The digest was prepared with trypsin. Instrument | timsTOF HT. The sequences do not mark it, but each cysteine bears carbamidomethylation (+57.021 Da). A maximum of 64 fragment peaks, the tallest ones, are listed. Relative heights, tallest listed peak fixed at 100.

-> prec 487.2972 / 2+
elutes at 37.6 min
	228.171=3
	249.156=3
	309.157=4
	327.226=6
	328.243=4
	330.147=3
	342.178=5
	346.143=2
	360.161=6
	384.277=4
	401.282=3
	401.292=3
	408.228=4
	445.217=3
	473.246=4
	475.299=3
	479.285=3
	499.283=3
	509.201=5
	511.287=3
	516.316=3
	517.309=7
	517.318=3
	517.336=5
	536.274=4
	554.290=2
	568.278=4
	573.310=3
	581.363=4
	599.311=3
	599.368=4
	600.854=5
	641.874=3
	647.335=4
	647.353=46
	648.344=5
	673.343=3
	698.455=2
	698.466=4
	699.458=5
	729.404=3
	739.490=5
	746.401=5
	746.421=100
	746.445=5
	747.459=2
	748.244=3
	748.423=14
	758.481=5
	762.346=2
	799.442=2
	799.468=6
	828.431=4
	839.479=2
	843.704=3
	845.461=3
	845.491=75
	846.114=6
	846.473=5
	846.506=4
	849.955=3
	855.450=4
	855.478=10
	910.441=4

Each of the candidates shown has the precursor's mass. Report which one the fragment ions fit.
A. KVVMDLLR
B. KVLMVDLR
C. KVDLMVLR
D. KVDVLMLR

KVVMDLLR, candidate A. Matched b and y ions per candidate: 8 for A, 4 for B, 4 for C and 4 for D.

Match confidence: 99%
Fragment assignments: 228.171 = b2, 346.143 = VMD internal, 360.161 = MDL internal, 401.282 = y3, 473.246 = MDLL internal, 499.283 = y4-NH3, 516.316 = y4, 573.310 = b5, 647.353 = y5, 729.404 = y6-NH3, 746.421 = y6, 799.468 = b7, 845.491 = y7